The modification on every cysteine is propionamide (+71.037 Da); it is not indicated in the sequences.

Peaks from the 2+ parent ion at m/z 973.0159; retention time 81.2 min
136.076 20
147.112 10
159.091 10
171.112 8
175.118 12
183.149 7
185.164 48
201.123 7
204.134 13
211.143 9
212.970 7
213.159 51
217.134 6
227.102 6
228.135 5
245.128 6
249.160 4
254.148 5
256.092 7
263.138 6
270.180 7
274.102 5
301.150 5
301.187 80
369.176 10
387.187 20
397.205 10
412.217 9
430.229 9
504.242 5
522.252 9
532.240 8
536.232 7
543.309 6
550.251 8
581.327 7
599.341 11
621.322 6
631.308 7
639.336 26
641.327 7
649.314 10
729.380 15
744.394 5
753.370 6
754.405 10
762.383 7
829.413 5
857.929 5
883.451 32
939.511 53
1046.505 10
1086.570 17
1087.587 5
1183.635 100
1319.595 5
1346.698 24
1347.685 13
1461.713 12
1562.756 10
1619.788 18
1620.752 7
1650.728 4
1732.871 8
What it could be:
* VILGTDYPFPLGELEPGK (0.99)
Modifications: none; Formula: C92H141N19O27; Precursor error: -3.7 ppm; Protein: 2-amino-3-carboxymuconate-6-semialdehyde decarboxylase (ACMSD, Q0II68); Position in protein: 286-303; Taxon: Bos taurus; Residues whose order the peaks leave open: V1-I2, P10-L11, G12-E13
Peak annotations:
1183.635: y11
301.187: y3
939.511: y9
213.159: b2
185.164: a2
639.336: PLGELE internal
1346.698: y12
136.076: Imm-Y
387.187: LGTD internal
1619.788: y15
1086.570: y10
729.380: y7
204.134: y2
1461.713: y13
599.341: b6
147.112: y1
397.205: PLGE internal
1562.756: y14
211.143: PL internal
430.229: y4
412.217: y4-H2O
171.112: LG internal
1732.871: y16
581.327: b6-H2O
641.327: PFPLGE internal
256.092: GTD-H2O internal
183.149: PL-CO internal
543.309: y5
217.134: PF-CO internal
227.102: EP internal
245.128: PF internal
857.929: y16-H2O²⁺
744.394: b7-H2O
274.102: GTD internal

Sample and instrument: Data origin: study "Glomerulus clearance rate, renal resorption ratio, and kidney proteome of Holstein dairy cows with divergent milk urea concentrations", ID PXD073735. Origin (species): Bos taurus. Sample details: strain: German Holstein; material: kidney cortex and medulla; medium: total mixed ration, 15% crude protein. Protease for the digest: trypsin. Data were collected on Q Exactive HF.